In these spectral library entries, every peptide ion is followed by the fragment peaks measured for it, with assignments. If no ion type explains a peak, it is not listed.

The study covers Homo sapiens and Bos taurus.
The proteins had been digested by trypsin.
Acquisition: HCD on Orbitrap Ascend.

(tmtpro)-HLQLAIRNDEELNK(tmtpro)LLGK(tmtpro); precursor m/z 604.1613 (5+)
869.483(17) "b12²⁺ M+1"
868.974(10) "b12²⁺"
821.477(14) "y16³⁺"
812.429(48) "b11²⁺"
799.455(24) "b15³⁺"
778.806(14) "y15³⁺"
761.762(50) "b14³⁺"
734.505(13) "y4"
640.914(15) "y6²⁺"
621.417(51) "y3"
617.661(13) "b13³⁺"
583.905(13) "y5²⁺"
555.356(14) "b2"
541.960(19) "b11³⁺"
508.337(100) "y2"
442.270(31) "b1"
342.209(19) "b3²⁺"
305.210(15) "whole tag"
P(correct): 99%

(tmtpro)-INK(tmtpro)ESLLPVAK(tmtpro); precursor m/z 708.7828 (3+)
718.470(82) "y4"
703.942(100) "b7²⁺"
703.111(10) "parent-NH3³⁺"
647.394(51) "b6²⁺"
590.860(15) "b5²⁺"
547.336(11) "b4²⁺"
522.355(23) "y2"
451.316(22) "y1"
418.300(16) "b1"
P(correct): 99%

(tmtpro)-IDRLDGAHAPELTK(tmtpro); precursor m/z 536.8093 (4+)
1028.568(9) "b7-NH3"
917.532(22) "b5"
794.477(18) "y4"
740.397(17) "b11²⁺"
627.344(100) "b9²⁺"
591.824(86) "b8²⁺"
552.362(95) "y2"
533.335(17) "b2"
532.554(13) "parent-NH3⁴⁺"
532.309(20) "parent-H2O⁴⁺"
531.627(16) "b12³⁺"
523.304(43) "b7²⁺"
494.264(49) "b11³⁺ M+1"
493.929(48) "b11³⁺"
472.784(9) "y6-H2O²⁺"
459.267(19) "b5²⁺"
451.318(67) "y1"
446.277(38) "y5²⁺"
437.770(9) "y5-NH3²⁺"
437.262(14) "y5-H2O²⁺"
394.885(19) "b8³⁺"
340.184(11) "internal PEL"
305.214(13) "whole tag"
276.690(9) "y2²⁺"
227.102(47) "internal PE"
199.107(28) "internal PE-CO"
P(correct): 99%

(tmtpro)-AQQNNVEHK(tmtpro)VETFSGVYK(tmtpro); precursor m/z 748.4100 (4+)
1234.667(14) "y8"
1105.606(23) "y7"
1088.579(25) "b7"
1016.553(27) "y12²⁺"
860.471(21) "b5"
770.474(46) "y4"
760.065(26) "b15³⁺"
746.407(17) "b4"
744.174(50) "parent-NH3⁴⁺"
741.064(27) "b14³⁺"
713.453(12) "y3"
712.048(34) "b13³⁺"
663.030(19) "b12³⁺"
632.365(26) "b3"
629.352(55) "b11³⁺"
614.380(100) "y2"
613.328(25) "b8²⁺"
586.334(40) "b10³⁺"
553.310(44) "y7²⁺"
504.302(29) "b2"
451.317(64) "y1"
376.248(16) "b1"
305.215(24) "whole tag"
P(correct): 99%